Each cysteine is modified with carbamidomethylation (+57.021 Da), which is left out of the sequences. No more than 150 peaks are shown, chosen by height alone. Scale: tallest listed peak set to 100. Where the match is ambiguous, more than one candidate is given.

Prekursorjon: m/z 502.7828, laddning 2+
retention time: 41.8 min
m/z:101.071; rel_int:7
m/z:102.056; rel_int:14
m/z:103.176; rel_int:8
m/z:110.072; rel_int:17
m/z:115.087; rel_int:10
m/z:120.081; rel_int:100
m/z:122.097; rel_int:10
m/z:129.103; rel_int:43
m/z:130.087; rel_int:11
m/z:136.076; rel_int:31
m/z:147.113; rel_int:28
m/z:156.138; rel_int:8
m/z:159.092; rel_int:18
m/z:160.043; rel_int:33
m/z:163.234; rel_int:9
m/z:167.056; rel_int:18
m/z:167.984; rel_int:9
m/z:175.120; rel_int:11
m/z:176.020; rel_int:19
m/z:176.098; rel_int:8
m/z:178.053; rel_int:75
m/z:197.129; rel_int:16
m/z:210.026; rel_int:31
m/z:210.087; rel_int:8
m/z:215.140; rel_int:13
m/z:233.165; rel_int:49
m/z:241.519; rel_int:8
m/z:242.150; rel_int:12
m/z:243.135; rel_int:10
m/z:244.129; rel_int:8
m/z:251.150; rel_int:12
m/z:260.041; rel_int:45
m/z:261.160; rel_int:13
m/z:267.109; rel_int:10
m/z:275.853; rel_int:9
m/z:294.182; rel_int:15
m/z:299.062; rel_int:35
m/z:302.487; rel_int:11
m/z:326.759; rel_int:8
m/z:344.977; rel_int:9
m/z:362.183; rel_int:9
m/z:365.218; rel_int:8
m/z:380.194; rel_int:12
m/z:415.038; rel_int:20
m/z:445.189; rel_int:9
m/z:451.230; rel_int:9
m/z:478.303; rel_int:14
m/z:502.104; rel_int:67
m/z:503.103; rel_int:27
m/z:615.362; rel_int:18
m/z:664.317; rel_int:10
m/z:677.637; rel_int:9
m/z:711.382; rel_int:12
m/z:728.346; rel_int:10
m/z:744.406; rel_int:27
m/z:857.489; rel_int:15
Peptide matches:
1) FLEHLAFK - 99%
Modified residues: none
Molecular formula: C50H73N11O11
Precursor mass error: +1.9 ppm
Matched intensity: 38%
Source protein: Cytochrome b-c1 complex subunit 1, mitochondrial (UQCRC1, P31930)
Protein's organism: Homo sapiens
Cleavage: one end was not made by the enzyme
Marked peaks: 120.081 is F immonium | 233.165 is a2 | 129.103 is y1-H2O | 147.113 is y1 | 744.406 is y6 | 615.362 is y5 | 110.072 is H immonium | 857.489 is y7 | 294.182 is y2 | 102.056 is E immonium | 478.303 is y4 | 261.160 is b2 | 711.382 is b6 | 380.194 is internal-LEH | 130.087 is y1-NH3 | 451.230 is internal-EHLA | 362.183 is internal-LEH-H2O | 365.218 is y3

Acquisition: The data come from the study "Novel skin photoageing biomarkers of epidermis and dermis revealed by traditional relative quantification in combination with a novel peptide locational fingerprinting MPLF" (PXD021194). Sample source (organism): Homo sapiens. Experimental condition: material: skin epidermis. The protease used was trypsin. These are HCD spectra acquired on Q Exactive.